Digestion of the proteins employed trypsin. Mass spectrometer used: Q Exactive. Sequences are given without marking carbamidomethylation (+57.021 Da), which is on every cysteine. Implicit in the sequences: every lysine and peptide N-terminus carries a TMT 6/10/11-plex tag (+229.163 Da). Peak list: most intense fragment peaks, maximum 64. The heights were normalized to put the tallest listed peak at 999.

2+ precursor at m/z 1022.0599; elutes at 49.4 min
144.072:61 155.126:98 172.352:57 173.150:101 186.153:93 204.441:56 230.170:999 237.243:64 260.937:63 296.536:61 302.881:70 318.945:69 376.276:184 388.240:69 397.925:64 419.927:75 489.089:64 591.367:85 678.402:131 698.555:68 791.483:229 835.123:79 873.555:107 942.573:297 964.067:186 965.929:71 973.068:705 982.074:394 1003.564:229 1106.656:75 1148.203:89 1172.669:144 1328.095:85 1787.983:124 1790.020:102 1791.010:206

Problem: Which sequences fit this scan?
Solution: GTAGKS(ph)PDLSSQK
Confidence in the match: 0.99

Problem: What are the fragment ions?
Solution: whole tag = 230.170 | prec-H3PO4++ = 973.068 | b6-H3PO4 = 942.573 | y5 = 791.483 | y7 = 1003.564 | y1 = 376.276 | y4 = 678.402 | b5 = 873.555 | y3 = 591.367 | b2 = 388.240

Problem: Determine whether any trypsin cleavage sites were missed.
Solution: Cleavage was missed after K5, for a total of 1.

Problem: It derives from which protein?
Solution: 1-phosphatidylinositol 3-phosphate 5-kinase (PIKFYVE, Q9Y2I7), residues 1749 to 1761.

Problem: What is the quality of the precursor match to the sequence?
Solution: m/z (calc) = 1022.0582; error = +1.7 ppm.